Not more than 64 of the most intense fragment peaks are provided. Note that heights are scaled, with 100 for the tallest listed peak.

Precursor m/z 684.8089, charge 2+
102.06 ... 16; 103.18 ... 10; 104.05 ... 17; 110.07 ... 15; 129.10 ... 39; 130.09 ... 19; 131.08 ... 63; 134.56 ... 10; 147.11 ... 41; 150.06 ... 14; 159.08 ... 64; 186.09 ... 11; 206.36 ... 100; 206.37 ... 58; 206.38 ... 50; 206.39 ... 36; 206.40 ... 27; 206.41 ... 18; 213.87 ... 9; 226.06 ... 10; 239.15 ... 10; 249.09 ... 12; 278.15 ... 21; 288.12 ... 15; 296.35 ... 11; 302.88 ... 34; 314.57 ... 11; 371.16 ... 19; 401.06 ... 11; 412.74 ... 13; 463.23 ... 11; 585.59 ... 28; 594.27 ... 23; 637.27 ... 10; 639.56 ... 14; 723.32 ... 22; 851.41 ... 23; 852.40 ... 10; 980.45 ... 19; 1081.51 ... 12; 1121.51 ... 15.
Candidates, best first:
* SAETEKEMANMK (0.99)
Explained intensity: 44% | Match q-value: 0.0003 | Measured neutral mass: 1367.603 Da
Identified fragments: 147.11: y1+; 278.15: y2+; 463.23: y4+; 594.27: y5+; 723.32: y6+; 851.41: y7+; 980.45: y8+; 1081.51: y9+; 159.08: b2+; 288.12: b3+; 129.10: y1-H2O+; 130.09: y1-NH3+; 371.16: b4-H2O+; 131.08: a2+; 102.06: imm(E); 104.05: imm(M)

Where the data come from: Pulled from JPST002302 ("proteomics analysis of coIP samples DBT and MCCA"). In terms of species, the sample is from Mus musculus. The sample: genotype: wild type; treatment: IgG control pull-down. Peptides were generated by digestion with trypsin. Spectra were recorded on Q Exactive using HCD fragmentation.